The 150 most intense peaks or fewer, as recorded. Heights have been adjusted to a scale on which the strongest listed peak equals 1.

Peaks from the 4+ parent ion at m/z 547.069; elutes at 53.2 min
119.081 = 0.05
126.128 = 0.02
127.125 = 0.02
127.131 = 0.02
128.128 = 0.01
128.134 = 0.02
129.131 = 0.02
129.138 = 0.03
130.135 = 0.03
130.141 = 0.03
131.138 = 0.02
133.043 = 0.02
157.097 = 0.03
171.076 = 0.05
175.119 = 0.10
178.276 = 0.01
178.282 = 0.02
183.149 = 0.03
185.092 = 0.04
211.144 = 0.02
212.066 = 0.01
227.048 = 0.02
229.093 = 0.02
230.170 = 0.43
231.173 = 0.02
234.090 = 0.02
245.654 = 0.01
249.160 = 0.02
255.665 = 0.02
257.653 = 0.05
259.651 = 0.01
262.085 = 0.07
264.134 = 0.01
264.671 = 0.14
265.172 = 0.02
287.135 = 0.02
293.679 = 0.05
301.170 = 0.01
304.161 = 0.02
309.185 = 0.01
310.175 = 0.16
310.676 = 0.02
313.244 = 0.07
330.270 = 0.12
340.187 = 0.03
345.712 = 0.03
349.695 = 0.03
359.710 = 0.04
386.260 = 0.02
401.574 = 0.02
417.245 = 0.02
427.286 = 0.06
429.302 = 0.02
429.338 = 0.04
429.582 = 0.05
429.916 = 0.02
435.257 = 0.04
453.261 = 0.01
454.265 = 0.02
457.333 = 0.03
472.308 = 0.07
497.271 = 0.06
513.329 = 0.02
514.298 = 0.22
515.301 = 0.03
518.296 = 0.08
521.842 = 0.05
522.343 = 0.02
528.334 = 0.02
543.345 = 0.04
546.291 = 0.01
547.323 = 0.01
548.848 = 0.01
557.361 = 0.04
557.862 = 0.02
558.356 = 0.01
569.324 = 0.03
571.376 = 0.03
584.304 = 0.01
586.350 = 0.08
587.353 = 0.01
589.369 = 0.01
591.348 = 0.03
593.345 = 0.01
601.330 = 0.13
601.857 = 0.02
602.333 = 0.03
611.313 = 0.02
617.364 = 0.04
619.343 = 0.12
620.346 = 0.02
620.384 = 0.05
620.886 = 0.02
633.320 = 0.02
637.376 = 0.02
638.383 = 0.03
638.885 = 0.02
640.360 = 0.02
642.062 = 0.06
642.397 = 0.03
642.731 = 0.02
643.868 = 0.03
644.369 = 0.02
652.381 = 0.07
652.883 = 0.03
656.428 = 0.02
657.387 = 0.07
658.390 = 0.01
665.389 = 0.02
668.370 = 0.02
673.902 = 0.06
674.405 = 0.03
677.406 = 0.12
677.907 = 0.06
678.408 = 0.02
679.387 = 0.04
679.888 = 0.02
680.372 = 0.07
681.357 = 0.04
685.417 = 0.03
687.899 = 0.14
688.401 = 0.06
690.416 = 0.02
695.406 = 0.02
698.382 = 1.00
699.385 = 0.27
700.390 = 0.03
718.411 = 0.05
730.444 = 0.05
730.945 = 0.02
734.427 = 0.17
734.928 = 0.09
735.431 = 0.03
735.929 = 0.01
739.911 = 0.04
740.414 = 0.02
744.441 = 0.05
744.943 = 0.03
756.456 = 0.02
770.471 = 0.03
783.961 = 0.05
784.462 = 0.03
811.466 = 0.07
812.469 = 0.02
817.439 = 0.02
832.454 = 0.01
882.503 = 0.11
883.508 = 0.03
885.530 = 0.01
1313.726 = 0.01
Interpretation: no confident match

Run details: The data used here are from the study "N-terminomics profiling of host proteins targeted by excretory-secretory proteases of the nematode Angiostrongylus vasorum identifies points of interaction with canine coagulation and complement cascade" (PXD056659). Species in the dataset: Canis lupus familiaris and Angiostrongylus vasorum. The sample: material: plasma (citrate); health: healthy; tmt channels: Angiostrongylus vasorum ESP-treated and PBS control, 5 dogs each; extract: post-polymer N-terminal peptides (TAILS). The proteins underwent trypsin digestion. MS2 spectra: HCD, acquired on Orbitrap Fusion Lumos.